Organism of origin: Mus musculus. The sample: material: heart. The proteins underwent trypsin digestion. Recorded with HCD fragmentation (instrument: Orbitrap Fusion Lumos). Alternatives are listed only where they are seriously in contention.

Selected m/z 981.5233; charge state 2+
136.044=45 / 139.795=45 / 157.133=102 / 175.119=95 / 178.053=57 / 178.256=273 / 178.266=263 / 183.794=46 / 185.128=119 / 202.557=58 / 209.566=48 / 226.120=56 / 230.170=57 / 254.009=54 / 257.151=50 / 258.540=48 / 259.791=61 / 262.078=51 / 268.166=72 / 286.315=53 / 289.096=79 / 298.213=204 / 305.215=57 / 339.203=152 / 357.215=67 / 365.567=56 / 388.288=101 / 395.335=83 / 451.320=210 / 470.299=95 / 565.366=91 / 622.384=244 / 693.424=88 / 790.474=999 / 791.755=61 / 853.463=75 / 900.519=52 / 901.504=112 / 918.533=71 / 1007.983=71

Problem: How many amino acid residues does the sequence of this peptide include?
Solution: 16 amino acid residues.

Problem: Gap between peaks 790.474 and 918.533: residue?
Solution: A residue mass of 128.059, that of glutamine (Q), matches the observed gap of 128.059.

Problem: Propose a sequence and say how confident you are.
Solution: ALLATASQC[Carbamidomethyl]QQPAGNK[TMTpro]
Confidence: 0.99
Lower-ranked matches: none close

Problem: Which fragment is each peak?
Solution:
451.320  y1
565.366  y2
622.384  y3
693.424  y4
790.474  y5
918.533  y6
185.128  b2
298.213  b3
470.299  b5
901.504  y6-NH3
157.133  a2
226.120  QP internal
289.096  QC[Carbamidomethyl] internal
357.215  LATA internal
305.215  whole tag

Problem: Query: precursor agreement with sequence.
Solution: Error in ppm: -0.2 (calculated m/z 981.5235).

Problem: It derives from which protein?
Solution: Adenylyl cyclase-associated protein 1 (Cap1, P40124), residues 84 to 99.

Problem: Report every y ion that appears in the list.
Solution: y1, y2, y3, y4, y5 and y6.